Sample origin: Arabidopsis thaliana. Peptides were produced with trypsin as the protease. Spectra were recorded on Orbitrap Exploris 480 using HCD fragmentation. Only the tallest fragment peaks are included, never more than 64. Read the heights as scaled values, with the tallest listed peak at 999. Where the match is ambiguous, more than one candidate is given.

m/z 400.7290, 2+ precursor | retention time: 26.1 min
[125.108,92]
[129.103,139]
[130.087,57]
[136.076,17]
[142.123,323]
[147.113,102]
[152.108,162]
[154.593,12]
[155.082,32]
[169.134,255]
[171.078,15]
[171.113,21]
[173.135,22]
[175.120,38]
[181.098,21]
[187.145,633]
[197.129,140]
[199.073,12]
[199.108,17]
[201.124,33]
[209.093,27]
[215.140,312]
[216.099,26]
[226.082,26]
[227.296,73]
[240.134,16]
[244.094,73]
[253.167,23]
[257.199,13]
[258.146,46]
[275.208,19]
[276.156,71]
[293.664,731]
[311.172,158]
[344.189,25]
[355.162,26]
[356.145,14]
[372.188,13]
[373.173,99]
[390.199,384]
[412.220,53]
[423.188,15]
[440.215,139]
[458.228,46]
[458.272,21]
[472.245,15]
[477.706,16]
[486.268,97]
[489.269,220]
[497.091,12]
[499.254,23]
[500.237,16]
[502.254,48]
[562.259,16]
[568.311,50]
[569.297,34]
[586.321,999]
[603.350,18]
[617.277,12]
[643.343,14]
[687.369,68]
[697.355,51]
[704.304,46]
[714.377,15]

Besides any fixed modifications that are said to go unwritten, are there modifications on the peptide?
No modifications to list.

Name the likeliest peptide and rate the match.
LTPVNEK [99%]

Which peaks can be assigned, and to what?
129.103 y1-H2O+, 130.087 y1-NH3+, 147.113 y1+, 171.113 int. TP-CO, 181.098 int. TP-H2O, 187.145 a2+, 197.129 b2-H2O+, 199.108 int. TP, 215.140 b2+, 216.099 int. NE-CO, 226.082 int. NE-H2O, 244.094 int. NE, 258.146 y2-H2O+, 276.156 y2+, 293.664 y5++, 311.172 int. PVN, 344.189 y6++, 372.188 y3-H2O+, 373.173 y3-NH3+, 390.199 y3+, 412.220 int. TPVN, 440.215 int. PVNE, 472.245 y4-NH3+, 489.269 y4+, 568.311 y5-H2O+, 569.297 y5-NH3+, 586.321 y5+, 687.369 y6+

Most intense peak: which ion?
m/z 586.321 is identified as y5+, representing the last 5 residues (PVNEK), charge 1+.

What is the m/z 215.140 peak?
What appears at m/z 215.140 is b2+, namely the first 2 residues (LT), charge 1+.